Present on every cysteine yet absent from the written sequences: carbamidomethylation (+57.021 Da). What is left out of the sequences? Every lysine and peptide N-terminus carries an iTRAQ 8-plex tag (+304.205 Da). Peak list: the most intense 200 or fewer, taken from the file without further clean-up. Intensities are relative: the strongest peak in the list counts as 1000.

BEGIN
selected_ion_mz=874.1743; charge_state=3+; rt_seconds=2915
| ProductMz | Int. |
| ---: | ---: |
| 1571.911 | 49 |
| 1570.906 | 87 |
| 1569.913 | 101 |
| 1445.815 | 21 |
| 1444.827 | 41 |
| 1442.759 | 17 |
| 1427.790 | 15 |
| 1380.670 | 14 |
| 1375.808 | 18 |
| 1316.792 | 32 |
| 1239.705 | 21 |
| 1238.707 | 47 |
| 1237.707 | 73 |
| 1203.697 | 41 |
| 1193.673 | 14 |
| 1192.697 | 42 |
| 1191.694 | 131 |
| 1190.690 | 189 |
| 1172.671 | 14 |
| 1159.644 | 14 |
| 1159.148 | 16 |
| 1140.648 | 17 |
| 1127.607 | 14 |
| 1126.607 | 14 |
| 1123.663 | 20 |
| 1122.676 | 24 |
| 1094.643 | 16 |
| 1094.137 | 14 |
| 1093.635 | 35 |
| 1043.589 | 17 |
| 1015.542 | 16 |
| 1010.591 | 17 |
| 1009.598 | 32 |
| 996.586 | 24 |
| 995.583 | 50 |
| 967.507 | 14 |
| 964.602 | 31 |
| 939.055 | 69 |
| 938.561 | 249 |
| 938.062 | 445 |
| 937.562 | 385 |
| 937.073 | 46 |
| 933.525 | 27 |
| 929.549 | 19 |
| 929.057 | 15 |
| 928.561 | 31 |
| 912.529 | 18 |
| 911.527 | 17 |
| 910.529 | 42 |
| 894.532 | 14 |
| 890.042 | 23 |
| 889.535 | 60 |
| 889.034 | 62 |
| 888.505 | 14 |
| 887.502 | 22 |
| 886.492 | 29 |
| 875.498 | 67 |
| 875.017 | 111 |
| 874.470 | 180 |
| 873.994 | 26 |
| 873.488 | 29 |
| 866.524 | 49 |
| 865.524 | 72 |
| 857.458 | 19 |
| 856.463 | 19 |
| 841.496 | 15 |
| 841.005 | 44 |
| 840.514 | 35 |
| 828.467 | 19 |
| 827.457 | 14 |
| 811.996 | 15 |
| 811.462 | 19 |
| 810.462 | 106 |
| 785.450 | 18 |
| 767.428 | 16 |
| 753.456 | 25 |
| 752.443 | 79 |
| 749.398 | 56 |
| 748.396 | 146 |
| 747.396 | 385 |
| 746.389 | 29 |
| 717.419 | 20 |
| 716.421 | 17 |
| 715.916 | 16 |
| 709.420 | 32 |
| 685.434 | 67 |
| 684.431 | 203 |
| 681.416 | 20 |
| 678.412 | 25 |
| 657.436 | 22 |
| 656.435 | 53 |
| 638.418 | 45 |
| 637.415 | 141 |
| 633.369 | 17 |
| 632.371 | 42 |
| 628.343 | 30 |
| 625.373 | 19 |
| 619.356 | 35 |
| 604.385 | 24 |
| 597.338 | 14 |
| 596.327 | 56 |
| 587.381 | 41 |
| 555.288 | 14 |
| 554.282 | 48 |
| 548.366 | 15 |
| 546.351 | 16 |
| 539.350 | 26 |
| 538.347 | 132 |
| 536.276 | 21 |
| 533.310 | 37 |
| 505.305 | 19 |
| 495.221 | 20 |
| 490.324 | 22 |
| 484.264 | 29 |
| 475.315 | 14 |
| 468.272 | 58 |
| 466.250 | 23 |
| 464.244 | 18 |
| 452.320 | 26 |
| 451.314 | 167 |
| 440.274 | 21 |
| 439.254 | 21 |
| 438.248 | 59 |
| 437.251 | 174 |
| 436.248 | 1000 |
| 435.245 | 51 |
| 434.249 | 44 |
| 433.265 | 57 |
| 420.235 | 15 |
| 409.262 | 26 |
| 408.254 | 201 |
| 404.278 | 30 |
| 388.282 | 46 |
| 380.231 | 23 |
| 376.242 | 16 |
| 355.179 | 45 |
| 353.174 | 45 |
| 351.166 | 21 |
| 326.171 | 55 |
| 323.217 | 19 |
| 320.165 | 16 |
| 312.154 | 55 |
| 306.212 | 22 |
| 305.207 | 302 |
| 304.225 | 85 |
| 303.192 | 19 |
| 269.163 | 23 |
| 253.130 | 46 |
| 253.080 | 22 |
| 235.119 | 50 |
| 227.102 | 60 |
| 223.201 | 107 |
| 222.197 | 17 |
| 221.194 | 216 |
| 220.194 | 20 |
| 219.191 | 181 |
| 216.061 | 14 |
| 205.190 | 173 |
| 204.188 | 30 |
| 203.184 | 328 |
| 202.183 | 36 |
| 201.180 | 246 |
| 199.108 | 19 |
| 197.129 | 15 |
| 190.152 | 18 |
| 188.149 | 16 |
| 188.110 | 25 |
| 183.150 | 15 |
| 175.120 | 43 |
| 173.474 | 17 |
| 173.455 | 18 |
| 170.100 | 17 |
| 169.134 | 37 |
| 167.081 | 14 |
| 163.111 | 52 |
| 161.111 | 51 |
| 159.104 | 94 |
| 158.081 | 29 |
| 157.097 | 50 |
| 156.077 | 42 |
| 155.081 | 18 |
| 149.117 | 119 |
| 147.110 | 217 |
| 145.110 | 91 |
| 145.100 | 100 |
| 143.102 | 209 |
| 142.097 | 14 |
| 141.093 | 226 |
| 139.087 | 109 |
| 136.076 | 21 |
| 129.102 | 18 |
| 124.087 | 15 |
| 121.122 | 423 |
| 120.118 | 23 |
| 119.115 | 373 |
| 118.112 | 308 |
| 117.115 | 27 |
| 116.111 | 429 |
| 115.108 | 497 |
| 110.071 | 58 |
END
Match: MPVDPPGKPEVIDVSK, probability 0.99
Modified residues: only the fixed ones
Elemental formula: C97[13C]21H198N27[15N]3O33S
Monoisotopic mass: 2619.5074 Da
Share of listed intensity explained: 53%
Bond coverage: 15 of 15
Precursor neutral mass: 2619.501 Da
Labelled peaks: y1 = 451.314 | y2 = 538.347 | y3 = 637.415 | y4 = 752.443 | y5 = 865.524 | y5(2+) = 433.265 | y6 = 964.602 | y7 = 1093.635 | y8 = 1190.690 | y9(2+) = 811.996 | y10(2+) = 840.514 | y11(2+) = 889.034 | y12(2+) = 937.562 | b1 = 436.248 | b2 = 533.310 | b3 = 632.371 | b4 = 747.396 | b8(2+) = 715.916 | y8-H2O = 1172.671 | y12-H2O(2+) = 928.561 | a1 = 408.254 | a2 = 505.305 | internal PVD = 312.154 | internal PEV = 326.171 | internal PEVI = 439.254 | internal PEVID = 554.282 | internal PGK = 587.381 | internal PPGK = 684.431 | internal GKPE = 716.421 | internal PPGKPE = 910.529 | reporter ion = 115.108 | reporter ion = 116.111 | reporter ion = 117.115 | reporter ion = 118.112 | reporter ion = 119.115 | reporter ion = 120.118 | reporter ion = 121.122 | b1 M+1 = 437.251 | y1 M+1 = 452.320 | y2 M+1 = 539.350 | internal PEVID M+1 = 555.288 | b3 M+1 = 633.369 | y3 M+1 = 638.418 | internal PPGK M+1 = 685.434 | b4 M+1 = 748.396 | b4 M+2 = 749.398 | y5 M+1 = 866.524 | y11(2+) M+1 = 889.535 | y11(2+) M+2 = 890.042 | internal PPGKPE M+1 = 911.527 | internal PPGKPE M+2 = 912.529 | y12-H2O(2+) M+1 = 929.057 | y12(2+) M+1 = 938.062 | y12(2+) M+2 = 938.561 | y12(2+) M+3 = 939.055 | y7 M+1 = 1094.643 | y8 M+1 = 1191.694 | y8 M+2 = 1192.697

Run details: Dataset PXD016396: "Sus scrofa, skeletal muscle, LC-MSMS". Species of origin: Sus scrofa domesticus. Experimental condition: run type: fraction series; strain: Duroc x Landrace x Large White crossbred; material: longissimus dorsi skeletal muscle; multiplexed diets: control (1.31% lysine), lysine deficiency (0.83% lysine), lysine rescue, pooled reference; fraction: 14. The protein sample was treated with trypsin for digestion. MS/MS on Orbitrap Fusion, fragmentation by HCD.